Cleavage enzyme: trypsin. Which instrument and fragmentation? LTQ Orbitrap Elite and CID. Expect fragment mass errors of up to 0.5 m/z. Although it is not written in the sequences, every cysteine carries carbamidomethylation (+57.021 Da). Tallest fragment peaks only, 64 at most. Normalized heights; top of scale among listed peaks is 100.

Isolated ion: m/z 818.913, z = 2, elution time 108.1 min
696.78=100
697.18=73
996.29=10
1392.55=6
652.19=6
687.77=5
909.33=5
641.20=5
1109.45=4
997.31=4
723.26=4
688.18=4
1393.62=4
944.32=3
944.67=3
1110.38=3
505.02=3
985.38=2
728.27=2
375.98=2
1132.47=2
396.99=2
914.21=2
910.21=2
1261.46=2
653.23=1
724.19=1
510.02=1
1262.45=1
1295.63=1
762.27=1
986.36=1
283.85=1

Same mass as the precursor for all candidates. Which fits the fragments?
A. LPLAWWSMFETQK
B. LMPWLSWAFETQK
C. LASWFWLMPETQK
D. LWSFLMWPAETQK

LMPWLSWAFETQK, option B.

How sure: very high
Annotation: 375.98 = y3 | 505.02 = y4 | 641.20 = b5 | 652.19 = y5 | 653.23 = y5 isotope | 687.77 = y11-H2O++ | 696.78 = y11++ | 723.26 = y6 | 724.19 = y6 isotope | 728.27 = b6 | 909.33 = y7 | 910.21 = y7 isotope | 985.38 = b8 | 986.36 = b8 isotope | 996.29 = y8 | 997.31 = y8 isotope | 1109.45 = y9 | 1110.38 = y9 isotope | 1132.47 = b9 | 1261.46 = b10 | 1262.45 = b10 isotope | 1392.55 = y11 | 1393.62 = y11 isotope